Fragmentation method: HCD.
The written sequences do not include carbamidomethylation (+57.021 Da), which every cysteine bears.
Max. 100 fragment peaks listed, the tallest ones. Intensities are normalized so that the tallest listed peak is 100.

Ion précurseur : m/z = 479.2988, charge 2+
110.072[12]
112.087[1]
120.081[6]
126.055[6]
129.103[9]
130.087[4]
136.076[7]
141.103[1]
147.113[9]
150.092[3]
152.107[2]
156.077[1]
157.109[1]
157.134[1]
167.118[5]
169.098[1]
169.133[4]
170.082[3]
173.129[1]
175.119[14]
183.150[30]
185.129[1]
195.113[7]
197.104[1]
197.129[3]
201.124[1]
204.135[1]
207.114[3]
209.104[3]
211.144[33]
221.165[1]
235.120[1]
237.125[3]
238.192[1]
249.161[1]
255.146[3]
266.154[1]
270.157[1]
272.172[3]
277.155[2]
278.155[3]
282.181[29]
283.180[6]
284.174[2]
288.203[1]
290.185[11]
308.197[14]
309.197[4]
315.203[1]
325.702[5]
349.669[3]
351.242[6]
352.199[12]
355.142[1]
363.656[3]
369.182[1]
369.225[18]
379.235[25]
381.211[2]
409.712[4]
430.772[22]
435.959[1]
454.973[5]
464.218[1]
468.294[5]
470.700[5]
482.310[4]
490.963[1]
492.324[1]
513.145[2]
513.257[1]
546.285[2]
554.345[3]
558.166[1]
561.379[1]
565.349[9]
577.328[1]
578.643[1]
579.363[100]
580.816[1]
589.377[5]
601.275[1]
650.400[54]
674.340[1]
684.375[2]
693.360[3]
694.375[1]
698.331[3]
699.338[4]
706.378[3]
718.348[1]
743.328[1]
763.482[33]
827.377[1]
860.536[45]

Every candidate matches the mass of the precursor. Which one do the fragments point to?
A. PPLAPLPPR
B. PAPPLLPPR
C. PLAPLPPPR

A

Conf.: 0.99
Fragment ions: 579.363: y5; 650.400: y6; 860.536: y8; 211.144: int PL; 763.482: y7; 183.150: int PL-CO; 282.181: int PLA; 379.235: b4; 430.772: y8++; 369.225: y3; 175.119: y1; 308.197: b3; 352.199: y3-NH3; 290.185: y5++; 195.113: b2; 351.242: a4; 167.118: a2; 325.702: y6++; 589.377: b6; 482.310: y4; 255.146: y2-NH3; 272.172: y2; 141.103: int AP-CO; 157.109: y1-H2O; 561.379: a6; 112.087: R-NH3 immonium; 169.098: int AP; 157.134: int LA-CO; 185.129: int LA